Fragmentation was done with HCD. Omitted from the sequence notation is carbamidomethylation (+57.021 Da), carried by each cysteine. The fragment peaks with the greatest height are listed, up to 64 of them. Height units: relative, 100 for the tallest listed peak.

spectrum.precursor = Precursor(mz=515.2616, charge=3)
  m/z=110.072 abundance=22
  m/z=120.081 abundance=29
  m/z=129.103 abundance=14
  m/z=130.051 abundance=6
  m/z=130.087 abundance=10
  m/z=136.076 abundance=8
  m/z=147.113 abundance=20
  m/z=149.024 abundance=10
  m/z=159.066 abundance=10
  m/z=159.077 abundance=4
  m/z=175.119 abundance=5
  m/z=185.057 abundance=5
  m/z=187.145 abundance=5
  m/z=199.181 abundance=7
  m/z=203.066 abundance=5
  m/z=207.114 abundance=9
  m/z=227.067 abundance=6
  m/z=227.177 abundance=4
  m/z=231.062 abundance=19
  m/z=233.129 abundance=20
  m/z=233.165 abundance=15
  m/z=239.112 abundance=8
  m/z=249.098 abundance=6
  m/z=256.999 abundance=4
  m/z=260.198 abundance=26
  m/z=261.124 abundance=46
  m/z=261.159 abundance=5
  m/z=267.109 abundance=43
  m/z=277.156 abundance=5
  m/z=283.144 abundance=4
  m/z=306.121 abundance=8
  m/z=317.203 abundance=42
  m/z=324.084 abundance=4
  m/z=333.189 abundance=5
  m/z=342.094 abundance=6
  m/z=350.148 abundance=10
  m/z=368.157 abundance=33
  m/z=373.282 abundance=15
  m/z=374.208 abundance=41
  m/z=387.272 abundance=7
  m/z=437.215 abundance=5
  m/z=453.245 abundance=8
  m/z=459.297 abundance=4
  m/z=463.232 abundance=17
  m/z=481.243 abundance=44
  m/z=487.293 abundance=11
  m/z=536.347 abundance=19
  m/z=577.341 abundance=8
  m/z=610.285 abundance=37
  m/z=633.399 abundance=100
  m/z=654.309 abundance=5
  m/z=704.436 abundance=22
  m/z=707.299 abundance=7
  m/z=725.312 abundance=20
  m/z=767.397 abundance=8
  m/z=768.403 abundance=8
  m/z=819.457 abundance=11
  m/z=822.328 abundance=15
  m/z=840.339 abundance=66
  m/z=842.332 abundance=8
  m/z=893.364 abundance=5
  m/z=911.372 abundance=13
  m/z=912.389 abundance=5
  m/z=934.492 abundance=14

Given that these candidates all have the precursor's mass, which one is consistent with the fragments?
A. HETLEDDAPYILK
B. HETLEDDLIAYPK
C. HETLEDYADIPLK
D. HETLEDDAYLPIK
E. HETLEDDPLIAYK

Selected: A, HETLEDDAPYILK. Ion types: b and y; matched: 17 for A, 10 for B, 9 for C, 14 for D and 10 for E.

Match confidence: 99%
Ion assignments:
633.399 y5+
840.339 b7+
261.124 int. PY
481.243 b4+
267.109 b2+
317.203 y5++
374.208 int. PYI
610.285 b5+
368.157 b3+
260.198 y2+
704.436 y6+
110.072 imm. H
233.129 int. PY-CO
147.113 y1+
725.312 b6+
231.062 int. DD
536.347 y4+
463.232 b4-H2O+
373.282 y3+
822.328 b7-H2O+
129.103 y1-H2O+
934.492 y8+
911.372 b8+
487.293 int. PYIL
819.457 y7+
350.148 b3-H2O+
130.087 y1-NH3+
136.076 imm. Y
453.245 a4+
239.112 a2+
199.181 int. IL-CO
707.299 b6-H2O+
249.098 b2-H2O+
277.156 int. YI
893.364 b8-H2O+
203.066 int. DD-CO
187.145 y3++
227.177 int. IL